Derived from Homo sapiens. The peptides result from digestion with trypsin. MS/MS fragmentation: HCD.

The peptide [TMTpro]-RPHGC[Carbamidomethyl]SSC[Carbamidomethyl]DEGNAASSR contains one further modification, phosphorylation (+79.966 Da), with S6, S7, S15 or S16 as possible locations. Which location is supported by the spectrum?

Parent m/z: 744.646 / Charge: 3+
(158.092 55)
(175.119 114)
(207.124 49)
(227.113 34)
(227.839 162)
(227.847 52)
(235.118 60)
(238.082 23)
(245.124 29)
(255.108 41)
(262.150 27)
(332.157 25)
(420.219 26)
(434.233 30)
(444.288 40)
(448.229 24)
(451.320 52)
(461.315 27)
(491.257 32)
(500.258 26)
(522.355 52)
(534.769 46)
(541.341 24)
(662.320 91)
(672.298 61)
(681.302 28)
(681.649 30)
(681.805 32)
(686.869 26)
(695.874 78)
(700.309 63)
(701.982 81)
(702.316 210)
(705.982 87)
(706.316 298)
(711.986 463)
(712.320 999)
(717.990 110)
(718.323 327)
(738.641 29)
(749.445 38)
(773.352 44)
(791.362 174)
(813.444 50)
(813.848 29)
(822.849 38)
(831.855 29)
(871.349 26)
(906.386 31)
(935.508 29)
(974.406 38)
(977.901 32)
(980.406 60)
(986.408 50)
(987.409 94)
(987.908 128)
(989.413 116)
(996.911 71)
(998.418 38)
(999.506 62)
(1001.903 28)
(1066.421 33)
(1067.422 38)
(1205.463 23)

S7 is the site: [TMTpro]-RPHGC[Carbamidomethyl]SS[Phospho]C[Carbamidomethyl]DEGNAASSR. Looking at b(6)²⁺ at 500.258 and b(6) at 999.506, the match is with S7, not with S6. Localization to S7 is in line with y(7) at 662.320, y(8) at 791.362 and y(10) at 1066.421; localization to S15 is not. The assignment to S7 agrees with y(7) at 662.320, y(8) at 791.362 and y(10) at 1066.421, while the assignment to S16 does not.

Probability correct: 98%
Peak identities:
158.092	y(1)-NH3
175.119	y(1)
245.124	y(2)-NH3
262.150	y(2)
332.157	y(3)-NH3
420.219	y(4)
448.229	b(5)-NH3²⁺
461.315	b(1)
491.257	y(5)
500.258	b(6)²⁺
534.769	b(7)-H3PO4²⁺
541.341	b(2)-NH3
662.320	y(7)
672.298	b(9)-H3PO4²⁺
711.986	prec-H3PO4³⁺
712.320	prec-H3PO4³⁺ 13C
738.641	prec-H2O³⁺
773.352	y(8)-H2O
791.362	y(8)
906.386	y(9)
999.506	b(6)
1066.421	y(10)
1067.422	y(10) 13C